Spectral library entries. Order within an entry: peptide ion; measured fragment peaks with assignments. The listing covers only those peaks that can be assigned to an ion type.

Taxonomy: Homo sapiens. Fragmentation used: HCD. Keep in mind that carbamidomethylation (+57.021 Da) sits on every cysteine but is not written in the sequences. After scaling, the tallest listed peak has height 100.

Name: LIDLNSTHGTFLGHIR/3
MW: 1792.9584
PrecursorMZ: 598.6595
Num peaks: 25
175.119 11 y1
199.180 94 a2
201.123 13 internal ID-CO
227.175 16 b2
229.118 10 internal ID
288.202 4 y2
342.201 9 b3
482.284 20 y4
519.284 20 y9²⁺
569.806 7 y10²⁺
595.365 4 y5
613.327 11 y11²⁺
661.348 3 y12-H2O²⁺
670.347 20 y12²⁺
726.891 23 y13²⁺
742.435 10 y6
775.403 7 y14-H2O²⁺
775.894 18 y14-NH3²⁺
784.401 100 y14²⁺
840.940 17 y15²⁺
843.481 9 y7
882.502 3 y8-H2O
900.507 44 y8
1037.565 25 y9
1138.612 11 y10
Confidence: 0.99

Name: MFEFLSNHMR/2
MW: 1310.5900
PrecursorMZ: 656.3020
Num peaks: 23
104.053 31 M immonium
110.072 9 H immonium
120.081 31 F immonium
175.119 12 y1
249.123 15 internal FE-CO
251.121 100 a2
277.118 20 internal FE
279.116 41 b2
306.158 8 y2
408.159 29 b3
424.186 6 internal FEF
443.218 8 y3
452.728 9 y7²⁺
508.243 13 y8-H2O²⁺
517.248 7 y8²⁺
557.264 13 y4
590.777 8 y9²⁺
627.268 7 y5-NH3
644.293 55 y5
757.377 48 y6
904.443 56 y7
1033.490 55 y8
1180.557 12 y9
Confidence: 0.99

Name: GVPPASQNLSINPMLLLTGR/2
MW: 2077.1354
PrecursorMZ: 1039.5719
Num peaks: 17
129.103 4 a2
175.120 3 y1
266.150 6 internal PPA
353.182 3 internal PPAS
559.357 12 y5
900.534 10 y8
913.007 4 y17²⁺
952.531 4 y18-H2O²⁺
953.023 8 y18-NH3²⁺
961.532 100 y18²⁺
1014.581 8 y9
1127.671 4 y10
1214.692 12 y11
1327.771 5 y12
1441.817 6 y13
1656.914 5 y15
1825.014 5 y17
Confidence: 0.99

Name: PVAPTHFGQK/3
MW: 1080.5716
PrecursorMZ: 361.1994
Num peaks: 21
110.072 46 H immonium
120.082 6 F immonium
129.104 30 y1-H2O
130.087 7 y1-NH3
143.119 10 internal VA-CO
147.114 12 y1
169.135 100 a2
171.113 11 internal VA
197.130 37 b2
240.134 8 y4²⁺
268.167 12 b3
308.664 7 y5²⁺
332.195 12 y3
350.185 8 y6-H2O²⁺
399.205 7 y7-NH3²⁺
407.717 42 y7²⁺
443.235 30 y8²⁺
479.264 26 y4
616.324 8 y5
717.376 25 y6
814.430 13 y7
Confidence: 0.99

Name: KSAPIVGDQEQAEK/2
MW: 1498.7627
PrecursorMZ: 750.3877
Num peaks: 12
129.102 100 y1-H2O
147.113 26 y1
269.161 21 b3-H2O
276.156 12 y2
287.172 28 b3
596.379 23 b6
732.351 30 y6
904.398 100 y8
1003.471 62 y9
1116.547 24 y10
1213.605 82 y11
1371.655 25 y13
Confidence: 0.99